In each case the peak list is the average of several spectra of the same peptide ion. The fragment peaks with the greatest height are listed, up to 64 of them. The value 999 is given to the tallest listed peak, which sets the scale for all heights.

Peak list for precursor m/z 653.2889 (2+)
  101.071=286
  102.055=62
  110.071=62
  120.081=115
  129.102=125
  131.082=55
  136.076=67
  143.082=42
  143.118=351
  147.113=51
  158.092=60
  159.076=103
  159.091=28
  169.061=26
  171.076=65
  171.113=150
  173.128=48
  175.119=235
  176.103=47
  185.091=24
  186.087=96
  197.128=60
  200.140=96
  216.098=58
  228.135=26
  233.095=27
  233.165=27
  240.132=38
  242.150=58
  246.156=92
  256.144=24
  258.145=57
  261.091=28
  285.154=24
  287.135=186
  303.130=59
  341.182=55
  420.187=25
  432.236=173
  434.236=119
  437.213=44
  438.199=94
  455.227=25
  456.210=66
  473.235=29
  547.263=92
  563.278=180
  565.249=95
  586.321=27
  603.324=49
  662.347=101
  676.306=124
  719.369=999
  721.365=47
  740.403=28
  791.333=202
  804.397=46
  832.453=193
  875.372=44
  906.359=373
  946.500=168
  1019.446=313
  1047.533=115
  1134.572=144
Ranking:
#1 TGQLDDEDWAR (70%)
#2 TGQLN(+0.98)DEDWAR (20%)
Fragment assignments for the first candidate:
  101.071=286 [immonium Q]
  102.055=62 [immonium E]
  110.071=62 [n/a]
  120.081=115 [n/a]
  129.102=125 [n/a]
  131.082=55 [a2]
  136.076=67 [n/a]
  143.082=42 [n/a]
  143.118=351 [n/a]
  147.113=51 [n/a]
  158.092=60 [y1-NH3]
  159.076=103 [b2]
  159.091=28 [immonium W]
  169.061=26 [n/a]
  171.076=65 [n/a]
  171.113=150 [n/a]
  173.128=48 [n/a]
  175.119=235 [y1]
  176.103=47 [n/a]
  185.091=24 [n/a]
  186.087=96 [n/a]
  197.128=60 [n/a]
  200.140=96 [n/a]
  216.098=58 [n/a]
  228.135=26 [n/a]
  233.095=27 [n/a]
  233.165=27 [n/a]
  240.132=38 [n/a]
  242.150=58 [n/a]
  246.156=92 [y2]
  256.144=24 [n/a]
  258.145=57 [n/a]
  261.091=28 [n/a]
  285.154=24 [n/a]
  287.135=186 [b3]
  303.130=59 [n/a]
  341.182=55 [n/a]
  420.187=25 [n/a]
  432.236=173 [y3]
  434.236=119 [n/a]
  437.213=44 [n/a]
  438.199=94 [n/a]
  455.227=25 [n/a]
  456.210=66 [n/a]
  473.235=29 [n/a]
  547.263=92 [y4]
  563.278=180 [n/a]
  565.249=95 [y9-H2O^2+]
  586.321=27 [n/a]
  603.324=49 [n/a]
  662.347=101 [n/a]
  676.306=124 [y5]
  719.369=999 [n/a]
  721.365=47 [n/a]
  740.403=28 [n/a]
  791.333=202 [y6]
  804.397=46 [n/a]
  832.453=193 [n/a]
  875.372=44 [n/a]
  906.359=373 [y7]
  946.500=168 [n/a]
  1019.446=313 [y8]
  1047.533=115 [n/a]
  1134.572=144 [n/a]

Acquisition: Origin (species): Escherichia coli. Fragmentation = HCD.